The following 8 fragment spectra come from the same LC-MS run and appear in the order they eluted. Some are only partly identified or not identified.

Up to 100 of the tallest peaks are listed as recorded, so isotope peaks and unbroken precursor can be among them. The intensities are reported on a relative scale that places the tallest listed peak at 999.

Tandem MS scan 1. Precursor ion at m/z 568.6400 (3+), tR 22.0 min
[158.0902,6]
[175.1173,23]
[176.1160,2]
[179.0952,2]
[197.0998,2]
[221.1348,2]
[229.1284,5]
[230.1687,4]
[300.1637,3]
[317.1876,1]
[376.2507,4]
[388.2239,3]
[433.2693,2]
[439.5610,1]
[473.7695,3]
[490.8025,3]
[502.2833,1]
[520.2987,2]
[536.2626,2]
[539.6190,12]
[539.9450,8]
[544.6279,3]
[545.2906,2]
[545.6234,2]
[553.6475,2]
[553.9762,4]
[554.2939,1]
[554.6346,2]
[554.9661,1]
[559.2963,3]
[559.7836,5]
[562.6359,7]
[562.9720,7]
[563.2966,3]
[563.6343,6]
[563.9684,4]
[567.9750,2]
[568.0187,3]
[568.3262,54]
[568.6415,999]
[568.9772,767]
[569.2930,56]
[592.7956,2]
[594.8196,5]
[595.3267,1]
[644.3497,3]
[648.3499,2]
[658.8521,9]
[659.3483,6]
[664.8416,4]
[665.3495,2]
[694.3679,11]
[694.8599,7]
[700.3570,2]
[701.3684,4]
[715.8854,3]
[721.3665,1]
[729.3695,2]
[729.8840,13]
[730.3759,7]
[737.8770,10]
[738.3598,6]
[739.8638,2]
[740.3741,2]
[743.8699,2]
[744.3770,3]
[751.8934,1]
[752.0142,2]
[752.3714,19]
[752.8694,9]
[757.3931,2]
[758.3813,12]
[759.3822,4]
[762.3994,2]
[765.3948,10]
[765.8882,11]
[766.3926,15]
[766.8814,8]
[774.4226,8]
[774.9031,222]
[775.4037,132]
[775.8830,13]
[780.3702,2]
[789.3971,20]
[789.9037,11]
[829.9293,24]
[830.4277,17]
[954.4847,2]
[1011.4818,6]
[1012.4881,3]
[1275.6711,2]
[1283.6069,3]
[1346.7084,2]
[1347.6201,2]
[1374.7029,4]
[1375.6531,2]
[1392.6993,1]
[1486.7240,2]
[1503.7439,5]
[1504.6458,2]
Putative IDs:
- (+304.21)-AGSQGGR(+28.03)GGGAQAAAR 0.85
- something unlisted 0.15
Calculated mass: 1702.9148 Da
Precursor mass error: -9.7 ppm
Matched intensity: 71%
Neutral mass: 1702.898 Da
Matched peaks: 175.12 y1, 317.19 y3, 388.22 y4, 644.35 y7, 701.37 y8, 758.38 y9, 664.84 y15^2, 376.25 b1, 433.27 b2, 520.30 b3, 648.35 b4, 762.40 b6, 473.77 b7^2, 502.28 b8^2, 559.30 b10^2, 594.82 b11^2, 658.85 b12^2, 694.37 b13^2, 729.88 b14^2, 765.39 b15^2, 158.09 y1-17, 229.13 y2-17, 300.16 y3-17, 744.38 b6-18, 721.37 b14-17^2, 562.64 precursor-18^3, 568.64 precursor^3, 562.97 precursor-18^3 iso1, 568.98 precursor^3 iso1, 595.33 b11^2 iso1, 659.35 b12^2 iso1, 665.35 y15^2 iso1, 759.38 y9 iso1

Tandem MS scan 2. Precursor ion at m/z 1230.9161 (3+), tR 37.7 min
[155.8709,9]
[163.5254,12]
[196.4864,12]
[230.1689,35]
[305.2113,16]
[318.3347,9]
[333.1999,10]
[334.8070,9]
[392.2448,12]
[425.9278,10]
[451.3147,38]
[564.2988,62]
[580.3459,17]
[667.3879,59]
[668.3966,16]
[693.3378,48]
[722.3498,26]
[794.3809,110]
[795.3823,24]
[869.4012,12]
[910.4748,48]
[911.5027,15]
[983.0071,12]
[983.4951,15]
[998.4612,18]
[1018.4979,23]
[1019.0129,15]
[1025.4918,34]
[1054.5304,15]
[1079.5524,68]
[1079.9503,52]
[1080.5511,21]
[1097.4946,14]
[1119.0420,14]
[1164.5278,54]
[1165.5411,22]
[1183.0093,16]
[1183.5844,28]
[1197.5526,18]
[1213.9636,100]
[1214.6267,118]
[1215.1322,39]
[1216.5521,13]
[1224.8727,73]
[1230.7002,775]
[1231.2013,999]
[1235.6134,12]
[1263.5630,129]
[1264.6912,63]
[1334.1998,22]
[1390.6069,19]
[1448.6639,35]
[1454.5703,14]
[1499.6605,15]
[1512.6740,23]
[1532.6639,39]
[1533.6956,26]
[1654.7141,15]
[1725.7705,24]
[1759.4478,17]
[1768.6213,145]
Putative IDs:
- (+304.21)-SGDETPGSEVPGDK(+304.21)AAEEQGDDQDSEK(+304.21) as its M+1 isotope 0.99
Calculated mass: 3688.7646 Da
Matched intensity: 18%
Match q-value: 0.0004
Neutral mass: 3689.726 Da (M+1 peak)
Matched peaks: 451.31 y1, 667.39 y3, 910.47 y5, 1025.49 y6, 1197.55 y8, 1654.71 y12, 1725.77 y13, 1079.55 y14^2, 392.24 b1, 564.30 b3, 693.34 b4, 794.38 b5, 1164.53 b9, 983.01 b14^2, 305.21 cleaved tag, 668.40 y3 iso1, 795.38 b5 iso1, 1165.54 b9 iso1

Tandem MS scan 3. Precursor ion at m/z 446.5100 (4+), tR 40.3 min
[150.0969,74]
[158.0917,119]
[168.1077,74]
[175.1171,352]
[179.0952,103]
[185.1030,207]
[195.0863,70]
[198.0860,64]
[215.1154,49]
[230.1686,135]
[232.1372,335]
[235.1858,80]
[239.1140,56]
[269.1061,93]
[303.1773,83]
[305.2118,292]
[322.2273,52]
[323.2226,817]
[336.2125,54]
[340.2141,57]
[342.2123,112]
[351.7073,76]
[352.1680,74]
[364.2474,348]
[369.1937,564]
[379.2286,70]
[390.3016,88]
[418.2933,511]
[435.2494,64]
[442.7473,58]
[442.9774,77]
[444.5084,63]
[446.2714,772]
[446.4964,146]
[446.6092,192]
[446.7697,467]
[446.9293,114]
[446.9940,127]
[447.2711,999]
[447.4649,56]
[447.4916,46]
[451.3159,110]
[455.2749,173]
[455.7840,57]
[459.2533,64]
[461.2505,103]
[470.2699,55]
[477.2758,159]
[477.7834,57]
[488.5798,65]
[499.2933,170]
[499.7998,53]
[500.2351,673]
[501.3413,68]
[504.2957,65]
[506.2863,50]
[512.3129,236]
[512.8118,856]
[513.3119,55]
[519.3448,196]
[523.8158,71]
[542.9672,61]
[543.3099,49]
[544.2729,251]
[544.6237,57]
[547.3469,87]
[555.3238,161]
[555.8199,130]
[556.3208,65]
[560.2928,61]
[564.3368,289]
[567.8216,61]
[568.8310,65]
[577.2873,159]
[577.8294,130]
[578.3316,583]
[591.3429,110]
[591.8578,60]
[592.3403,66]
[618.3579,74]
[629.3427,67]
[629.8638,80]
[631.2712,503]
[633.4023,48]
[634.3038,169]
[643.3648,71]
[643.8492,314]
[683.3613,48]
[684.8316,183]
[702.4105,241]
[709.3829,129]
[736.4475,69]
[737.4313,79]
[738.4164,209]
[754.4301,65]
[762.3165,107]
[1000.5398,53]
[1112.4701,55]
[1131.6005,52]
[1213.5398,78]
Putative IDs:
- (+304.21)-LETHIRVPASAAGR as its M+1 isotope 0.99
Calculated mass: 1781.0233 Da
Matched intensity: 18%
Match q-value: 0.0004
Neutral mass: 1782.011 Da (M+1 peak)
Matched peaks: 175.12 y1, 232.14 y2, 303.18 y3, 461.25 y5, 629.34 y7, 442.75 y9^2, 499.29 y10^2, 567.82 y11^2, 618.36 y12^2, 418.29 b1, 547.35 b2, 470.27 b10^3, 158.09 y1-17, 215.12 y2-17, 179.10 y4-17^2, 568.83 b7-17^2, 390.30 a1, 519.34 a2, 305.21 cleaved tag, 499.80 y10^2 iso1

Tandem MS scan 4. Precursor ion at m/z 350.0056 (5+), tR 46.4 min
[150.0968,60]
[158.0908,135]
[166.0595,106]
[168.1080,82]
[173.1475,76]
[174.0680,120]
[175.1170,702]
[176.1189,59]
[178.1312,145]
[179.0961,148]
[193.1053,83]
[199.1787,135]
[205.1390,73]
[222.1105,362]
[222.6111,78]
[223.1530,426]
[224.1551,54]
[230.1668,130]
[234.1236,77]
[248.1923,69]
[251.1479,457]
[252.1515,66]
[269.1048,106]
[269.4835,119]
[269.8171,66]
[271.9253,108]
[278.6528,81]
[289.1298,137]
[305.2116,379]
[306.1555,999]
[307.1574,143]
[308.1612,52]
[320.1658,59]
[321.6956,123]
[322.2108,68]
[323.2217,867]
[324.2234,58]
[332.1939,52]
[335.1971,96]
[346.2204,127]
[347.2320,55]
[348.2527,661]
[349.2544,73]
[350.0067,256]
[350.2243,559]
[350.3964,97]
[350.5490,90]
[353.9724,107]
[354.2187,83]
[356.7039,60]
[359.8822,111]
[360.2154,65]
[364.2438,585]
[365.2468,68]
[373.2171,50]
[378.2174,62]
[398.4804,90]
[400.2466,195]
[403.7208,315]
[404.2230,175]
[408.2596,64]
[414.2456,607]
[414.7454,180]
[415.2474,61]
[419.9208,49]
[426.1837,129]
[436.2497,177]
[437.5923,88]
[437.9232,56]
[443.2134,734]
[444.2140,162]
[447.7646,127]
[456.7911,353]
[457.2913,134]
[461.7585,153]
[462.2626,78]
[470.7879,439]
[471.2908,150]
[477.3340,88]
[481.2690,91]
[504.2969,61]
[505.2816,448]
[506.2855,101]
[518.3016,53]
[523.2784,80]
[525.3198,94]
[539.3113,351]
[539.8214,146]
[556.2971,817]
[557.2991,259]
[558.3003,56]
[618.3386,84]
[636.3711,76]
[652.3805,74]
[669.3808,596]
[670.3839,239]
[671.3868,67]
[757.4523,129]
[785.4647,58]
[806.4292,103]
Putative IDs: unassigned
Neutral mass: 1744.992 Da

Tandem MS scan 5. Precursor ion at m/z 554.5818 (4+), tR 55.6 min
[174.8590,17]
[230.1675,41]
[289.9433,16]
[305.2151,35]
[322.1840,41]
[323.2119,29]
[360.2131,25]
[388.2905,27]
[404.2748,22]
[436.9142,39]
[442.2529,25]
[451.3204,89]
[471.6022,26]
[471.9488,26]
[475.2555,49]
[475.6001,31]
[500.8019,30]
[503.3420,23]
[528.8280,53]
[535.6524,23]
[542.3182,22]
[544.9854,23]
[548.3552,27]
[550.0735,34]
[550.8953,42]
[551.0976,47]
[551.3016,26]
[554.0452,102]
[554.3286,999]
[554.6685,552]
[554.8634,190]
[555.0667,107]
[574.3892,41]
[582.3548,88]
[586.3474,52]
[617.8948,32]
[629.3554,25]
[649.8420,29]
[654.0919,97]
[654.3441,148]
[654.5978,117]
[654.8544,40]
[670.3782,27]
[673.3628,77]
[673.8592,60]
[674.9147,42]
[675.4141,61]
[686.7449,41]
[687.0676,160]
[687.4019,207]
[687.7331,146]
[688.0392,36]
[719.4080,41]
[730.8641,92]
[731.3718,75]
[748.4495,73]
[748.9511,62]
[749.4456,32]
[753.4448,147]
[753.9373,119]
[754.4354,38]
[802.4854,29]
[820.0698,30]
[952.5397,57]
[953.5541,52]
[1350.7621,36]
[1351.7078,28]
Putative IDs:
- (+304.21)-VVALDK(+304.21)NFHMK(+304.21) as its M+1 isotope 0.99
Calculated mass: 2213.3176 Da
Matched intensity: 32%
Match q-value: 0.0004
Neutral mass: 2214.298 Da (M+1 peak)
Matched peaks: 451.32 y1, 582.35 y2, 719.41 y3, 360.21 y3^2, 471.60 y6^3, 404.27 b1, 503.34 b2, 574.39 b3, 802.49 b5, 617.89 b6^2, 674.91 b7^2, 748.45 b8^2, 544.99 b9^3, 550.07 precursor-17^4, 554.33 precursor^4, 675.41 b7^2 iso1, 748.95 b8^2 iso1

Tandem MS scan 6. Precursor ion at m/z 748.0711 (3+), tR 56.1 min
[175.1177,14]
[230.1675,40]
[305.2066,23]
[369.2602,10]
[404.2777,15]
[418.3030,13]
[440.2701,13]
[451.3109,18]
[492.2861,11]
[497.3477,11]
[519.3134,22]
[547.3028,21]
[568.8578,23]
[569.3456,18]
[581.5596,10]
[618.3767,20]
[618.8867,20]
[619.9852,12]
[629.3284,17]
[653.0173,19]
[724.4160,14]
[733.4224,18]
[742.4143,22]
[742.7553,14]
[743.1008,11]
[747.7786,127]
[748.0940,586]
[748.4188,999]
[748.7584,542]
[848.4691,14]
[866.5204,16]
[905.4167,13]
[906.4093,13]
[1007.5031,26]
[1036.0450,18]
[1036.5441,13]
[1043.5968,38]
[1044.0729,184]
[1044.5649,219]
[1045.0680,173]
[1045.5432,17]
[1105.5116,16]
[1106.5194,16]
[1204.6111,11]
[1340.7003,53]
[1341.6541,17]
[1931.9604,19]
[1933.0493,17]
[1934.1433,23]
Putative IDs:
- (+304.21)-K(+304.21)N(+0.98)WVVTGADDMQIR 0.45
- (+304.21)-K(+304.21)NWVVTGADDMQIR as its M+1 isotope 0.20
- something unlisted 0.35
Neutral mass: 2241.191 Da
Matched peaks under the best match: 175.12 y1, 547.30 y4, 905.42 y8, 1105.51 y10, 1204.61 y11, 369.26 b1^2, 569.35 b4^2, 618.89 b5^2, 733.42 b8^2, 848.47 b10^2, 724.42 b8-18^2, 742.41 precursor-17^3, 742.76 precursor-17^3 iso1, 1106.52 y10 iso1

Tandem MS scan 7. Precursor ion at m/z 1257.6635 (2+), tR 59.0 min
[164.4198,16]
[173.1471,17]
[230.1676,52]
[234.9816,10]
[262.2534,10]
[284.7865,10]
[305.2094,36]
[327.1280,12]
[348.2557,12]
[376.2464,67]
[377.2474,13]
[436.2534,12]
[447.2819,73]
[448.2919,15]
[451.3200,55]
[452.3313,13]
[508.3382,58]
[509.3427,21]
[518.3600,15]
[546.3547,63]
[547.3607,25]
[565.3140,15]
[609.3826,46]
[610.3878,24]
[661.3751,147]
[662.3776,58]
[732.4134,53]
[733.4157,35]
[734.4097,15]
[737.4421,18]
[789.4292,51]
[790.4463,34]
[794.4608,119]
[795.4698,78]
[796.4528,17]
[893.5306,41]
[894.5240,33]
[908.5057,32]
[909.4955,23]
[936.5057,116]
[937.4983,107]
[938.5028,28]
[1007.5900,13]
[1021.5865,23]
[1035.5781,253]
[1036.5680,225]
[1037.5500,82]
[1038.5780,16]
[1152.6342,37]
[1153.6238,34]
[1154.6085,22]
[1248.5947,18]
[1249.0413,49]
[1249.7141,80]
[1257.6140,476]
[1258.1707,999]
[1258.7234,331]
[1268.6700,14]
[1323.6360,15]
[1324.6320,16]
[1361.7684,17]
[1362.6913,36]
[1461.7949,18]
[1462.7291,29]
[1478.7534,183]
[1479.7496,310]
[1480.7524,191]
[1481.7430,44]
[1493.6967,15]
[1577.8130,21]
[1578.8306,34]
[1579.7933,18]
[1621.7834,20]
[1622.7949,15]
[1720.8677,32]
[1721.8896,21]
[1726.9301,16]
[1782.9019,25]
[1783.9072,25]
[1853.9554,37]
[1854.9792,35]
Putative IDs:
- (+304.21)-AAVDAGFVPN(+0.98)DMQVGQTGK(+304.21) 0.60
- (+304.21)-AAVDAGFVPNDMQVGQTGK(+304.21) as its M+1 isotope 0.15
- something unlisted 0.25
Neutral mass: 2513.312 Da
Matched peaks under the best match: 451.32 y1, 508.34 y2, 609.38 y3, 737.44 y4, 794.46 y5, 893.53 y6, 1021.59 y7, 1152.63 y8, 1479.75 y11, 1578.83 y12, 1782.90 y14, 1853.96 y15, 376.25 b1, 447.28 b2, 546.35 b3, 661.38 b4, 732.41 b5, 789.43 b6, 936.51 b7, 1035.58 b8, 1362.69 b11, 1493.70 b12, 1621.78 b13, 1720.87 b14, 1462.73 y11-17, 348.26 a1, 518.36 a3, 908.51 a7, 377.25 b1 iso1, 509.34 y2 iso1, 547.36 b3 iso1, 610.39 y3 iso1, 662.38 b4 iso1, 733.42 b5 iso1, 795.47 y5 iso1, 1480.75 y11 iso1, 1481.74 y11 iso2, 1622.79 b13 iso1, 1783.91 y14 iso1

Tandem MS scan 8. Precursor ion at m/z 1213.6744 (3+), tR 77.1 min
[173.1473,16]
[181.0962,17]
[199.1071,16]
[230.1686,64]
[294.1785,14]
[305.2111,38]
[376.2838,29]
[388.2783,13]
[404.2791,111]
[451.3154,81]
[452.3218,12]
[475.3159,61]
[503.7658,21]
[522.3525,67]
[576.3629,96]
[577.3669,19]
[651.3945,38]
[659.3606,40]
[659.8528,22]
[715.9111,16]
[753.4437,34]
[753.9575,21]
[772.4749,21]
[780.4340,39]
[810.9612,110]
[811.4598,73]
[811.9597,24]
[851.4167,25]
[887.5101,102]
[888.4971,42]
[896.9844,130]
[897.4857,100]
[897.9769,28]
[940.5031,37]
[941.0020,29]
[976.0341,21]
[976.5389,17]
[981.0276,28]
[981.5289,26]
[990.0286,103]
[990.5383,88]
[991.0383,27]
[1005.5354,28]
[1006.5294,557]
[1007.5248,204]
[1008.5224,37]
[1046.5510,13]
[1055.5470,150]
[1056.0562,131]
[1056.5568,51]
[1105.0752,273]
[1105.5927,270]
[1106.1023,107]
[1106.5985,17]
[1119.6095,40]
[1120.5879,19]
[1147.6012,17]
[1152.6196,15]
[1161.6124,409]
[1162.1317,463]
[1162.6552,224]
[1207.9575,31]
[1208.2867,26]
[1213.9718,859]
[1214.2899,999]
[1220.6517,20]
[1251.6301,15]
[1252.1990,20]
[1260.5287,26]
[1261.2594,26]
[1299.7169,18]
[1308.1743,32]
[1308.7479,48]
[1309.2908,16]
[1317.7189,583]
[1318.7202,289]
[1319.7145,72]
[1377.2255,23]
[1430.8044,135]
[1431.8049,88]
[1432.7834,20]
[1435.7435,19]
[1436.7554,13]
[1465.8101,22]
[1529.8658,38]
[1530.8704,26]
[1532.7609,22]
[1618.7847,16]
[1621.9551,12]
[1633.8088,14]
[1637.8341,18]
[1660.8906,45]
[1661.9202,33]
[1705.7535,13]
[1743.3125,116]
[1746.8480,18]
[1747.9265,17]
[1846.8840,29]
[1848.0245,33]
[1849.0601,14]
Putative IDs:
- (+304.21)-VATPVDWK(+304.21)N(+0.98)GDSVMVLPTIPEEEAK(+304.21) 0.90
Calculated mass: 3637.9735 Da
Precursor mass error: +7.7 ppm
Matched intensity: 55%
Neutral mass: 3638.001 Da
Matched peaks: 451.32 y1, 522.35 y2, 651.39 y3, 780.43 y4, 1006.53 y6, 503.77 y6^2, 1119.61 y7, 1220.65 y8, 1317.72 y9, 659.36 y9^2, 1430.80 y10, 715.91 y10^2, 1529.87 y11, 1660.89 y12, 404.28 b1, 475.32 b2, 576.36 b3, 772.47 b5, 887.51 b6, 753.44 b8^2, 810.96 b9^2, 896.98 b11^2, 940.50 b12^2, 990.03 b13^2, 1055.55 b14^2, 1105.08 b15^2, 1161.61 b16^2, 1299.72 y9-18, 981.03 b13-18^2, 1046.55 b14-18^2, 1152.62 b16-18^2, 376.28 a1, 1207.96 precursor-17^3, 181.10 internal-TP-18, 199.11 internal-TP, 305.21 cleaved tag, 452.32 y1 iso1, 577.37 b3 iso1, 811.46 b9^2 iso1, 811.96 b9^2 iso2, 897.49 b11^2 iso1, 941.00 b12^2 iso1, 981.53 b13-18^2 iso1, 990.54 b13^2 iso1, 991.04 b13^2 iso2, 1007.52 y6 iso1, 1008.52 y6 iso2, 1056.06 b14^2 iso1, 1056.56 b14^2 iso2, 1208.29 precursor-17^3 iso1, 1318.72 y9 iso1, 1319.71 y9 iso2, 1431.80 y10 iso1, 1530.87 y11 iso1

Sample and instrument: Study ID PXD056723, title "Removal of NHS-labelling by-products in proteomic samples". Organisms in this study: Homo sapiens and Bos taurus. The sample: strain: Expi293; material: cell line tryptic peptides; treatment: Tris quench. The protease used was trypsin. Acquisition details: instrument Orbitrap Ascend, fragmentation HCD.